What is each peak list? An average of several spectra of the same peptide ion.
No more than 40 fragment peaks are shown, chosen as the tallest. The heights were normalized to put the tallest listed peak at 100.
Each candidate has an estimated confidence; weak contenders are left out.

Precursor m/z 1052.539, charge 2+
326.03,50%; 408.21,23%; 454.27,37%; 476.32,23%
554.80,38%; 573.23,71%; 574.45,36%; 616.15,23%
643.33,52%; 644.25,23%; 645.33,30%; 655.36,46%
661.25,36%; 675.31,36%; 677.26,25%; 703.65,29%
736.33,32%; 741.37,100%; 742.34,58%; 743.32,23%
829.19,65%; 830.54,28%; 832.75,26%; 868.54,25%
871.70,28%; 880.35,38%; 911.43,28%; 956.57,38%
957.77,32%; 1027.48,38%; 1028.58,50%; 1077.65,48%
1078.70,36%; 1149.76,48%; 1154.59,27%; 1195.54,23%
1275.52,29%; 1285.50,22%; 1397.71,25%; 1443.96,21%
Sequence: FGQGEAAPVVAPAPAPAPEVQT
How sure: 90%
Elemental formula: C95H146N24O30
Monoisotopic mass: 2103.0637 Da
Backbone bonds with an ion: 7 of 21
Protein's organism: Escherichia coli
Residues the ladder does not order: F1-A7, P8-V10, P12-A13, P14-A15, P16-A17, E19-T22
Assignments: y4 at 476.32 | y5 at 573.23 | y7 at 741.37 | y11 at 1077.65 | b7 at 661.25 | b10 at 956.57 | b11 at 1027.48 | b13 at 1195.54 | b7-H2O at 643.33 | b14-NH3 at 1275.52 | y7 isotope at 742.34 | y11 isotope at 1078.70

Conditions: Source organism: Escherichia coli. Fragment ions were generated by HCD. Low-resolution MS/MS; allow 0.5 m/z on fragment masses.